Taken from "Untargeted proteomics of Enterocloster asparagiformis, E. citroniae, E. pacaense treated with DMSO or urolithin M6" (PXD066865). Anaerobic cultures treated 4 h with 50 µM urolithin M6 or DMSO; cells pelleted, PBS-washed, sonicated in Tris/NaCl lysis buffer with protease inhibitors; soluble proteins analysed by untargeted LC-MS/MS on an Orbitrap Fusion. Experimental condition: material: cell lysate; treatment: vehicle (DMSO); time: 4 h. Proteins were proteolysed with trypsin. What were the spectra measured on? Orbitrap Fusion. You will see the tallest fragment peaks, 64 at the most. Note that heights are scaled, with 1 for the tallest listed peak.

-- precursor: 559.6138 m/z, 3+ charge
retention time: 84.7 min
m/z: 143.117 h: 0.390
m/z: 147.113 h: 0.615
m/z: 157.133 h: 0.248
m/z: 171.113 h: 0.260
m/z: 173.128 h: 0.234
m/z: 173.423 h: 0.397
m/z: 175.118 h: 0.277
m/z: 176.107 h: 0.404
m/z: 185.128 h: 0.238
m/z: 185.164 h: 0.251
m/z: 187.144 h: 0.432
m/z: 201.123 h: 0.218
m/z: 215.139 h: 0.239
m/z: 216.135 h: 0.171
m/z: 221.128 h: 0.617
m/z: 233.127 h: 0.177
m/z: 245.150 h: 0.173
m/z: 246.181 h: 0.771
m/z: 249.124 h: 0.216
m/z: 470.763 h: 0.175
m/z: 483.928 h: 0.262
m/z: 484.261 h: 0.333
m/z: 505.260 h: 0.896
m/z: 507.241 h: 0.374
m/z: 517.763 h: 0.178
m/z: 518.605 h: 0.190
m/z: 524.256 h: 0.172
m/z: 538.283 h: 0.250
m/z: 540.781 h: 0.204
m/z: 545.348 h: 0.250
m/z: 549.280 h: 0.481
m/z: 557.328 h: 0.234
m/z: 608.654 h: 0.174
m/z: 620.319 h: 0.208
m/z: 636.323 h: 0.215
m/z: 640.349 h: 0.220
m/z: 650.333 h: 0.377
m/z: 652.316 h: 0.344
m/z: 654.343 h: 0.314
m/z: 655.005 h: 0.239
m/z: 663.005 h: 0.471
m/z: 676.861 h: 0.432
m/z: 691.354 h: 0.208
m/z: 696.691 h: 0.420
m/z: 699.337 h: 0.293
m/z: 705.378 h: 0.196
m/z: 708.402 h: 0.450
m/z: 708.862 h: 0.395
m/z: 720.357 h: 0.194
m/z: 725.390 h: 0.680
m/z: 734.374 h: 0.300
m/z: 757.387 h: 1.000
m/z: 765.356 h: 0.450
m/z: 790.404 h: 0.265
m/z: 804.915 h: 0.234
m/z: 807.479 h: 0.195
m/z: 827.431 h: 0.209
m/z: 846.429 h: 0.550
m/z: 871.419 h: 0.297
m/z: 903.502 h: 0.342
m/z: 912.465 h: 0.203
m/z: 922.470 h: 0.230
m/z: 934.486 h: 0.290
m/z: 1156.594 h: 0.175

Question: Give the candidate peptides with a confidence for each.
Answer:
  YPLM(+15.99)SEIKEM(+15.99)YLK (very strong, 99%)

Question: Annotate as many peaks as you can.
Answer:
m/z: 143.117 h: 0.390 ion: ?
m/z: 147.113 h: 0.615 ion: y1
m/z: 157.133 h: 0.248 ion: ?
m/z: 171.113 h: 0.260 ion: ?
m/z: 173.128 h: 0.234 ion: ?
m/z: 173.423 h: 0.397 ion: ?
m/z: 175.118 h: 0.277 ion: ?
m/z: 176.107 h: 0.404 ion: ?
m/z: 185.128 h: 0.238 ion: ?
m/z: 185.164 h: 0.251 ion: ?
m/z: 187.144 h: 0.432 ion: ?
m/z: 201.123 h: 0.218 ion: ?
m/z: 215.139 h: 0.239 ion: ?
m/z: 216.135 h: 0.171 ion: ?
m/z: 221.128 h: 0.617 ion: ?
m/z: 233.127 h: 0.177 ion: a2
m/z: 245.150 h: 0.173 ion: ?
m/z: 246.181 h: 0.771 ion: ?
m/z: 249.124 h: 0.216 ion: ?
m/z: 470.763 h: 0.175 ion: y7++
m/z: 483.928 h: 0.262 ion: ?
m/z: 484.261 h: 0.333 ion: ?
m/z: 505.260 h: 0.896 ion: y12+++
m/z: 507.241 h: 0.374 ion: ?
m/z: 517.763 h: 0.178 ion: ?
m/z: 518.605 h: 0.190 ion: ?
m/z: 524.256 h: 0.172 ion: ?
m/z: 538.283 h: 0.250 ion: precursor-CH4SO+++
m/z: 540.781 h: 0.204 ion: ?
m/z: 545.348 h: 0.250 ion: ?
m/z: 549.280 h: 0.481 ion: ?
m/z: 557.328 h: 0.234 ion: ?
m/z: 608.654 h: 0.174 ion: ?
m/z: 620.319 h: 0.208 ion: y10-CH4SO++
m/z: 636.323 h: 0.215 ion: ?
m/z: 640.349 h: 0.220 ion: ?
m/z: 650.333 h: 0.377 ion: ?
m/z: 652.316 h: 0.344 ion: y10++
m/z: 654.343 h: 0.314 ion: ?
m/z: 655.005 h: 0.239 ion: ?
m/z: 663.005 h: 0.471 ion: ?
m/z: 676.861 h: 0.432 ion: y11-CH4SO++
m/z: 691.354 h: 0.208 ion: ?
m/z: 696.691 h: 0.420 ion: ?
m/z: 699.337 h: 0.293 ion: y5
m/z: 705.378 h: 0.196 ion: ?
m/z: 708.402 h: 0.450 ion: ?
m/z: 708.862 h: 0.395 ion: y11++
m/z: 720.357 h: 0.194 ion: ?
m/z: 725.390 h: 0.680 ion: y12-CH4SO++
m/z: 734.374 h: 0.300 ion: ?
m/z: 757.387 h: 1.000 ion: y12++
m/z: 765.356 h: 0.450 ion: ?
m/z: 790.404 h: 0.265 ion: ?
m/z: 804.915 h: 0.234 ion: ?
m/z: 807.479 h: 0.195 ion: ?
m/z: 827.431 h: 0.209 ion: y6
m/z: 846.429 h: 0.550 ion: ?
m/z: 871.419 h: 0.297 ion: ?
m/z: 903.502 h: 0.342 ion: ?
m/z: 912.465 h: 0.203 ion: ?
m/z: 922.470 h: 0.230 ion: ?
m/z: 934.486 h: 0.290 ion: ?
m/z: 1156.594 h: 0.175 ion: y9